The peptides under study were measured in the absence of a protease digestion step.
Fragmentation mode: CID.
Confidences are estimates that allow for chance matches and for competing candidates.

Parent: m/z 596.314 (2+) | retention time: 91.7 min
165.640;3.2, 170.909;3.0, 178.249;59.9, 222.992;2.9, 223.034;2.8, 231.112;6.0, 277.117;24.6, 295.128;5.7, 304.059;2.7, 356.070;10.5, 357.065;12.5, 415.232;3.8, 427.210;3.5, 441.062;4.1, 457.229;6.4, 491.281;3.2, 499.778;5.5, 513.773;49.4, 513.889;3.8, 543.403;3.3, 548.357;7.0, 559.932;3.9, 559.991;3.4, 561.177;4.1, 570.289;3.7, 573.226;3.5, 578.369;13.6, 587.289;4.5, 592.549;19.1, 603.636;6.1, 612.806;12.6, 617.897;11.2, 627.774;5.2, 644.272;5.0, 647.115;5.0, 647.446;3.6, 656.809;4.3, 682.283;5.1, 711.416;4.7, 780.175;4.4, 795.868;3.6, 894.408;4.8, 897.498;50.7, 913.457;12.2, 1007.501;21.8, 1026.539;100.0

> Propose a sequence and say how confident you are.
IALLHYWEF
Confidence: 0.99

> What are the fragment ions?
m/z 277.117: y2-H2O
m/z 295.128: y2
m/z 513.773: b8 2+
m/z 548.357: b5
m/z 644.272: y4
m/z 711.416: b6
m/z 894.408: y6
m/z 897.498: b7
m/z 1007.501: y7
m/z 1026.539: b8

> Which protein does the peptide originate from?
TPR and ankyrin repeat-containing protein 1 (TRANK1, O15050), residues 2439 to 2447.

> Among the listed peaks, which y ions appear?
y2, y4, y6 and y7.

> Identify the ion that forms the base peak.
The m/z 1026.539 peak is b8, meaning the first 8 residues (IALLHYWE), charge 1+.

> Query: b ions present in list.
b5, b6, b7 and b8.